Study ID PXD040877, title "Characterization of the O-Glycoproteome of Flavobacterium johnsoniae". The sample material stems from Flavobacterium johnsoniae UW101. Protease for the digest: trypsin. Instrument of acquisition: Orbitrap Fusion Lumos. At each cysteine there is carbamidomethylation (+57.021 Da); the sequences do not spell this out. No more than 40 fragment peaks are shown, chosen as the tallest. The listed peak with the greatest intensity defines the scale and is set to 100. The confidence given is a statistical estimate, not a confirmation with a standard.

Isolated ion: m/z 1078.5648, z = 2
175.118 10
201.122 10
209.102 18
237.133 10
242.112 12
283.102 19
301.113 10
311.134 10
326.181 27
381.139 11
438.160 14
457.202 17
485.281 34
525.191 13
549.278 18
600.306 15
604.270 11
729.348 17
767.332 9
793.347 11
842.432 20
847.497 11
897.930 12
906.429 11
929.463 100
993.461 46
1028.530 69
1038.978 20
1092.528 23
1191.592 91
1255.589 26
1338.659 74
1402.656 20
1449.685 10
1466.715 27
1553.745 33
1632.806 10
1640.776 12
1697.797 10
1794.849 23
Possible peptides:
* VTLSPVLHVNADDAEAVVHAV (uncertain, 50%)
Peak assignments:
175.118 10 n/a
201.122 10 b2
209.102 18 n/a
237.133 10 n/a
242.112 12 n/a
283.102 19 n/a
301.113 10 n/a
311.134 10 n/a
326.181 27 y3
381.139 11 n/a
438.160 14 n/a
457.202 17 n/a
485.281 34 n/a
525.191 13 n/a
549.278 18 n/a
600.306 15 n/a
604.270 11 n/a
729.348 17 n/a
767.332 9 n/a
793.347 11 n/a
842.432 20 n/a
847.497 11 b8
897.930 12 n/a
906.429 11 n/a
929.463 100 n/a
993.461 46 n/a
1028.530 69 n/a
1038.978 20 n/a
1092.528 23 n/a
1191.592 91 n/a
1255.589 26 n/a
1338.659 74 n/a
1402.656 20 n/a
1449.685 10 n/a
1466.715 27 n/a
1553.745 33 n/a
1632.806 10 b16
1640.776 12 n/a
1697.797 10 n/a
1794.849 23 n/a